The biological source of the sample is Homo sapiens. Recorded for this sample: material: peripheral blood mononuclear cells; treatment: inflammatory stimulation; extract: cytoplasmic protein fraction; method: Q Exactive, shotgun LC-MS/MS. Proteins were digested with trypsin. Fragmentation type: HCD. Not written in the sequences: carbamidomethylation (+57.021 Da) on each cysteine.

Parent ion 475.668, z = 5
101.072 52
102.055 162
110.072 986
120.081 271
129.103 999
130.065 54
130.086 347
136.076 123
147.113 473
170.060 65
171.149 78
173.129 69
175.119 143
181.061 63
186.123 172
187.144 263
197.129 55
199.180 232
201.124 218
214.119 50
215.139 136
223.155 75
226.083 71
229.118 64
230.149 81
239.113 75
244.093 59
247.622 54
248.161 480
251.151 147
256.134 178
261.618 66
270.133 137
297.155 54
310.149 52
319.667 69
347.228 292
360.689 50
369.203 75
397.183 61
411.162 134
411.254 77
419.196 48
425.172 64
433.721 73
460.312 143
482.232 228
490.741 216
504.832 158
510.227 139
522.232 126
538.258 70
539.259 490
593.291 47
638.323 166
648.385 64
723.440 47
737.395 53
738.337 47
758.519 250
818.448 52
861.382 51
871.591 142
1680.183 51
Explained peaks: 147.113 -> y1, 248.161 -> y2, 347.228 -> y3, 460.312 -> y4, 758.519 -> y7, 871.591 -> y8, 504.832 -> y9^2, 648.385 -> y12^2, 539.259 -> b5, 270.133 -> b5^2, 638.323 -> b6, 319.667 -> b6^2, 737.395 -> b7, 369.203 -> b7^2, 433.721 -> b8^2, 490.741 -> b9^2, 129.103 -> y1-H2O, 130.086 -> y1-NH3, 230.149 -> y2-H2O, 522.232 -> b5-NH3, 261.618 -> b5-NH3^2, 360.689 -> b7-NH3^2, 482.232 -> b9-NH3^2, 173.129 -> internal VT-CO, 186.123 -> internal GK, 201.124 -> internal VT, 214.119 -> internal NV, 223.155 -> internal HI-CO, 226.083 -> internal EN-H2O, 229.118 -> internal VE, 239.113 -> internal TH, 244.093 -> internal EN, 251.151 -> internal HI, 310.149 -> internal ATH, 411.162 -> internal DGTH, 102.055 -> E immonium, 110.072 -> H immonium
Suggested sequence: KDGTHVVENVDATHIGKLIVTK
Posterior probability: 99%
Molecular formula: C104H176N30O33